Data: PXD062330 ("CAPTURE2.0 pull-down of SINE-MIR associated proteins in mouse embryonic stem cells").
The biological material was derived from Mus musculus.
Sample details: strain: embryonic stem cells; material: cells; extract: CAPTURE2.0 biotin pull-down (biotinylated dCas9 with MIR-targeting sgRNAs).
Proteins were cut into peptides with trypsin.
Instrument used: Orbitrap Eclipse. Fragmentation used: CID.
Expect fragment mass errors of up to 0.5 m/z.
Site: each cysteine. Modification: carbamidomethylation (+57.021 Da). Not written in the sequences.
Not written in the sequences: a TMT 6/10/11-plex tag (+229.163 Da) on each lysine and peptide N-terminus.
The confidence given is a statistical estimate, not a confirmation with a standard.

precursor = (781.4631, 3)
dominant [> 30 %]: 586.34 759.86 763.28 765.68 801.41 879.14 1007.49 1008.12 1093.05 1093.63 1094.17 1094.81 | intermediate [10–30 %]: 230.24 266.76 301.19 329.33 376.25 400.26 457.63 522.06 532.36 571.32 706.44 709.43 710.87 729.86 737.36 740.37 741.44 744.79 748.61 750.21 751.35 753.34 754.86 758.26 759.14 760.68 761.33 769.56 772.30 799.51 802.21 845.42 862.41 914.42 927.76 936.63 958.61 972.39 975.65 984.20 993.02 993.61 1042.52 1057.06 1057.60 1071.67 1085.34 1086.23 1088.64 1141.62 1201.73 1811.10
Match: VAADSQLQVILITNDRK [99%]
Modified residues: only the fixed ones | Elemental formula: C97[13C]8H182N26[15N]2O31 | Monoisotopic mass: 2341.3735 Da | Mass error: -2.6 ppm | Share of listed intensity explained: 46% | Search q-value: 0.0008 | From protein: Exosome complex exonuclease RRP44 (Dis3, Q9CSH3) | Position in protein: 163-179 | Measured neutral mass: 2341.367 Da | Order taken from the database: S5-Q6, N14-D15
Matched peaks: 376.25 y1 | 532.36 y2 | 266.76 y2++ | 761.33 y4 | 862.41 y5 | 975.65 y6 | 1088.64 y7 | 1201.73 y8 | 879.14 y13++ | 936.63 y14++ | 972.39 y15++ | 1007.49 y16++ | 329.33 b1 | 400.26 b2 | 586.34 b4 | 801.41 b6 | 914.42 b7 | 1042.52 b8 | 522.06 b8++ | 1141.62 b9 | 571.32 b9++ | 741.44 b12++ | 1811.10 b15 | 984.20 b16++ | 845.42 y5-NH3 | 958.61 y6-NH3 | 1071.67 y7-NH3 | 927.76 y14-H2O++ | 301.19 a1 | 802.21 b6 isotope